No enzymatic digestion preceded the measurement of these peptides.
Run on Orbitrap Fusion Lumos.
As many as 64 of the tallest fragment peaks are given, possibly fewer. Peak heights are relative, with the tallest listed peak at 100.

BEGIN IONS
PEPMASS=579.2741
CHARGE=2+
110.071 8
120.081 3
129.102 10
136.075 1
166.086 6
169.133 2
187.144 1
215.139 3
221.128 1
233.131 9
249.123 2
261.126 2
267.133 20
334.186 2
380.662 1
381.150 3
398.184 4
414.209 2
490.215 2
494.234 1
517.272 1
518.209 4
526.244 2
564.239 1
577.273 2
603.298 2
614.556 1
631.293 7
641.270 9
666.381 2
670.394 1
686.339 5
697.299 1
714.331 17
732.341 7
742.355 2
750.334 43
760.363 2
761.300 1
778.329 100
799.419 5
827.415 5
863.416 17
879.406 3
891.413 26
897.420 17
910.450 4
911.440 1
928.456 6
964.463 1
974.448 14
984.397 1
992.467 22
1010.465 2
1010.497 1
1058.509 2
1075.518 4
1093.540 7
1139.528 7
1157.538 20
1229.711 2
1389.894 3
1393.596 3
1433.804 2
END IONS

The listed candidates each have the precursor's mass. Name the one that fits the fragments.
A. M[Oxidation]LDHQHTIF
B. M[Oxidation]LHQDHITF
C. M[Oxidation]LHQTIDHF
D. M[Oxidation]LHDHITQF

B
Match counts for b and y ions: 8 for A, 13 for B, 8 for C and 7 for D.

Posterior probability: 99%
Marked peaks: 110.071 (immonium H) | 120.081 (immonium F) | 166.086 (y1) | 187.144 (IT-CO internal) | 215.139 (IT internal) | 233.131 (a2) | 249.123 (y2-H2O) | 261.126 (b2) | 267.133 (y2) | 334.186 (b3-CH4SO) | 380.662 (b6-H2O 2+) | 381.150 (HQD internal) | 398.184 (b3) | 494.234 (LHQD internal) | 517.272 (y4) | 518.209 (HQDH internal) | 526.244 (b4) | 577.273 (b5-CH4SO) | 641.270 (b5) | 714.331 (b6-CH4SO) | 742.355 (y6-H2O) | 750.334 (a6) | 760.363 (y6) | 761.300 (b6-NH3) | 778.329 (b6) | 827.415 (b7-CH4SO) | 863.416 (a7) | 879.406 (y7-H2O) | 891.413 (b7) | 897.420 (y7) | 928.456 (b8-CH4SO) | 964.463 (a8) | 974.448 (b8-H2O) | 992.467 (b8) | 1010.497 (y8) | 1157.538 (precursor)